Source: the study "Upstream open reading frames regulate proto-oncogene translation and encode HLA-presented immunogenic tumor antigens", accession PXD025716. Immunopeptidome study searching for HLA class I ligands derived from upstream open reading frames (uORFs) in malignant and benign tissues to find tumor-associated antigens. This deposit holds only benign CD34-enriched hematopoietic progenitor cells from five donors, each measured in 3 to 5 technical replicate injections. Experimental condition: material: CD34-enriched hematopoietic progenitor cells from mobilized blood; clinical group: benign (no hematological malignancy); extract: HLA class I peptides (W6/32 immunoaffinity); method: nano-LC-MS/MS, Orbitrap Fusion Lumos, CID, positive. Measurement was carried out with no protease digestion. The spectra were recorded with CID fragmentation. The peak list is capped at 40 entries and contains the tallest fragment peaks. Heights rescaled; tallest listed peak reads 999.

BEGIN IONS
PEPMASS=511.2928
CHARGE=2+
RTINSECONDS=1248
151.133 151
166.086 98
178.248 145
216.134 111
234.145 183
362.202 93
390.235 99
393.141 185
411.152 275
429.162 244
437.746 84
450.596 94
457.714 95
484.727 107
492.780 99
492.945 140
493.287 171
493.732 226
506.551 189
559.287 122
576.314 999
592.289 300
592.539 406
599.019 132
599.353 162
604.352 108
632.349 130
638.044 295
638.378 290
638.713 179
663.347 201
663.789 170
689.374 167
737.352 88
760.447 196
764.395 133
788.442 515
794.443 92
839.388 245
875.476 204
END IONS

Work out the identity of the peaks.
y(2) +SK at 234.145, y(4) +GV at 390.235, y(8) at 794.443, b(6) at 632.349, b(7) +G at 689.374, b(8) +V at 788.442, b(9) +S at 875.476, y(2)-H2O at 216.134, a(8) at 760.447

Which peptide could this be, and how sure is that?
{"ARFTGVGVSK": "high, 99%"}

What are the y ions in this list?
y2, y4 and y8.

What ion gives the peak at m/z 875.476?
Ion: b(9). m/z: 875.476. Corresponds to the first 9 residues (ARFTGVGVS), charge 1+.

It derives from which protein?
Serine/threonine-protein kinase tousled-like 2 (TLK2, Q86UE8), residues 18 to 27.

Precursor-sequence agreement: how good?
The m/z should be 511.2931 in theory, so the error is -0.6 ppm.